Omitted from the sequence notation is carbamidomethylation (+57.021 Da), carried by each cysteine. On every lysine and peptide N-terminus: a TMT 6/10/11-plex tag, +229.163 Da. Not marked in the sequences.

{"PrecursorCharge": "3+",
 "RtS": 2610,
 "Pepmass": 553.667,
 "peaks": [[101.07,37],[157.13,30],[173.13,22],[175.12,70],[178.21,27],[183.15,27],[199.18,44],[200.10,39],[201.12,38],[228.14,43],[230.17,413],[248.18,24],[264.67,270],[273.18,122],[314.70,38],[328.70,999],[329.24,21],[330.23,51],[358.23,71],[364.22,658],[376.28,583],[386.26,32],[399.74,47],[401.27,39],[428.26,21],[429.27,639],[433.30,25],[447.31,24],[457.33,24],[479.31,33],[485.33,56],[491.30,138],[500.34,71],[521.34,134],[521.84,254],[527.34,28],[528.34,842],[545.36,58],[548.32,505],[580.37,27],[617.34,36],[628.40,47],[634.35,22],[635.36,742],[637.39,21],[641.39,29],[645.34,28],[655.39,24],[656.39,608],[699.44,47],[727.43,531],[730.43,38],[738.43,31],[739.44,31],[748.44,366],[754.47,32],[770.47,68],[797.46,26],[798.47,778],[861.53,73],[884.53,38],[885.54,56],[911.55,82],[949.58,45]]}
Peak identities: 101.07 (immonium Q), 173.13 (internal LS-CO), 200.10 (internal QA), 201.12 (internal LS), 228.14 (internal VQ), 230.17 (whole tag), 330.23 (a2+), 358.23 (b2+), 376.28 (y1+), 401.27 (a3+), 429.27 (b3+), 491.30 (y2+), 500.34 (a4+), 528.34 (b4+), 548.32 (y3+), 617.34 (y4-H2O+), 628.40 (a5+), 635.36 (y4+), 656.39 (b5+), 699.44 (a6+), 727.43 (b6+), 730.43 (y5-H2O+), 748.44 (y5+), 770.47 (a7+), 798.47 (b7+), 861.53 (y6+), 911.55 (b8+)
Hits: {"GAAVQAAILSGDK": "99%"}
Molecular formula: C67[13C]8H129N17[15N]2O22 | Calculated mass: 1657.9769 Da | Explained intensity: 67% | Backbone bonds with an ion: 11 of 12 | From protein: Heat shock cognate 71 kDa protein (Hspa8, P63017) | Residues: 372-384 | Species: Mus musculus | Precursor neutral mass: 1657.979 Da | Termini: one end was not made by the enzyme

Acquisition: Sample species: Mus musculus. Sample details: run type: fraction series; material: soleus muscle. Protease for the digest: trypsin. Fragmentation was carried out by HCD, with LTQ Orbitrap Elite as the instrument.